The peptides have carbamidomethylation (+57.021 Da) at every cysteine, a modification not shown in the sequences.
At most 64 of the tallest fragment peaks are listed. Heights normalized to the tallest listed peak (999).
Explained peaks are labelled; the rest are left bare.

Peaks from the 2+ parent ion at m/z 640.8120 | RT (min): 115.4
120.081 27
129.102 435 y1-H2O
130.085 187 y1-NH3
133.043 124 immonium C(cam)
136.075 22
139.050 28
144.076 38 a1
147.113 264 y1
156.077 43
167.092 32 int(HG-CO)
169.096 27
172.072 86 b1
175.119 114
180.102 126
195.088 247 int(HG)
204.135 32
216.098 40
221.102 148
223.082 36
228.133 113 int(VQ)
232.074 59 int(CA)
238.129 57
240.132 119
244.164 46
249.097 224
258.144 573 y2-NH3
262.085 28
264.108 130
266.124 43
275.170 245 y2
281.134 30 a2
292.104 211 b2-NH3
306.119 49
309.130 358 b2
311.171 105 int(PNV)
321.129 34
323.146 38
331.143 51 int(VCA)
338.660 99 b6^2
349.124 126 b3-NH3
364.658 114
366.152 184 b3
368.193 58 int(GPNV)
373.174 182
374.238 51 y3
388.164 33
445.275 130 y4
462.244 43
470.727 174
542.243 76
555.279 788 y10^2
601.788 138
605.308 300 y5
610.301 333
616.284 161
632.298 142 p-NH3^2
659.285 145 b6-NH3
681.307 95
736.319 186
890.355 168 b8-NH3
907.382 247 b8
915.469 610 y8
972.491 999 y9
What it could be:
1. (carb)-QHGPNVCAVQK, fair, 80%
2. something else, speculative, 20%
Observed mass: 1279.609 Da

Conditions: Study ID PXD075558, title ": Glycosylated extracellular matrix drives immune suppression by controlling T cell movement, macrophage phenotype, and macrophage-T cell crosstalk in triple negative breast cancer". The sample was sourced from Homo sapiens. Protein cleavage by trypsin. MS instrument: Q Exactive.